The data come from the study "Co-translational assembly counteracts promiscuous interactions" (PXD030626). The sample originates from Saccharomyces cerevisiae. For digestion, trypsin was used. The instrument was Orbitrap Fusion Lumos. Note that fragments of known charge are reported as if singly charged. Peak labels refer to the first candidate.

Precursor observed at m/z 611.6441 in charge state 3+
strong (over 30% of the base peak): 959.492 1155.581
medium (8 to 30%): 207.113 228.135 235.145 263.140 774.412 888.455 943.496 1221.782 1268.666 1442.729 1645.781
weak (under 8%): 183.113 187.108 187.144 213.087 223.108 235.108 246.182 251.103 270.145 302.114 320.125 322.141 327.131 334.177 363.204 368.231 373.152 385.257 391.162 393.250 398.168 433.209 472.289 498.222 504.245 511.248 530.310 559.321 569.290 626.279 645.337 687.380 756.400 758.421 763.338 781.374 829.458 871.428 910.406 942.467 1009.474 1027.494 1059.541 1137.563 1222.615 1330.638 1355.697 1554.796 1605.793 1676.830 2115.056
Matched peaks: 246.182 [y2], 393.250 [y3], 530.310 [y4], 645.337 [y5], 758.421 [y6], 829.458 [y7], 943.496 [y8], 1155.581 [y10], 1268.666 [y11], 1355.697 [y12], 1442.729 [y13], 1605.793 [y14], 1676.830 [y15], 888.455 [y16²⁺], 228.135 [b3], 1137.563 [y10-H2O], 569.290 [y10-H2O²⁺], 207.113 [int AY-CO], 213.087 [int PD], 223.108 [int YS-CO], 235.108 [int AY], 251.103 [int YS], 322.141 [int AYS], 327.131 [int PDN], 334.177 [int VAY], 398.168 [int PDNA], 511.248 [int PDNAI], 626.279 [int PDNAID]
First choice: GVAYSSLPDNAIDHFVK
ID confidence: very high
Formula: C83H125N21O26
Precursor error: +0.0 ppm
Peptide ends: one end was not made by the enzyme
Stretches of unproven order: P8-D9, V16-K17